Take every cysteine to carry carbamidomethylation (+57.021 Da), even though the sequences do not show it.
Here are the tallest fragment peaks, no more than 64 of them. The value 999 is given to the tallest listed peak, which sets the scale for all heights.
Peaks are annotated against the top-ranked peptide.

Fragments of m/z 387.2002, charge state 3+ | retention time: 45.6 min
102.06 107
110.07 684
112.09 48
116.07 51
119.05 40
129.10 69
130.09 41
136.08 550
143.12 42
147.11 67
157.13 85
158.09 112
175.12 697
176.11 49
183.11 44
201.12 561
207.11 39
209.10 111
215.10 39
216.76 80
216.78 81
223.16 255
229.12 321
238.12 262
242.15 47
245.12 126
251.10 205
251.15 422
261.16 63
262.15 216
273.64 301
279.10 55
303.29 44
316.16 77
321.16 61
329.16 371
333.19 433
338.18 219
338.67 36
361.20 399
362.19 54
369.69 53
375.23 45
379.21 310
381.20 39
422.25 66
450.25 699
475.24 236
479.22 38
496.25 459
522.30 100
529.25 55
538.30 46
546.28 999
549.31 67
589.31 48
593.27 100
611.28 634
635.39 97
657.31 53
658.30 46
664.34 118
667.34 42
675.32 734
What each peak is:
110.07,Imm-H
112.09,Imm-R-NH3
136.08,Imm-Y
158.09,y1-NH3
175.12,y1
215.10,int. VD
223.16,a2
242.15,int. LQ
245.12,y2-NH3
251.10,int. DY-CO
251.15,b2
262.15,y2
279.10,int. DY
316.16,y3-NH3
333.19,y3
361.20,b3-H2O
379.21,b3
381.20,precursor-H2O+++
422.25,a4
450.25,b4
479.22,y4-NH3
496.25,y4
549.31,b5
593.27,y5-H2O
611.28,y5
664.34,b6
Leading candidate: HLQAVDYASR
Confidence: 0.99
Error: +0.5 ppm; Share of listed intensity explained: 55%; Protein match: Synaptic vesicle glycoprotein 2A (SV2A, Q7L0J3); Order not shown by the fragments: H1-L2

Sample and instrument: Sample origin: Homo sapiens. Experimental condition: material: brain tissue; clinical group: idiopathic Parkinson's disease. Enzymatic digestion was performed using trypsin. Tandem mass spectra were obtained on Q Exactive HF by means of HCD fragmentation.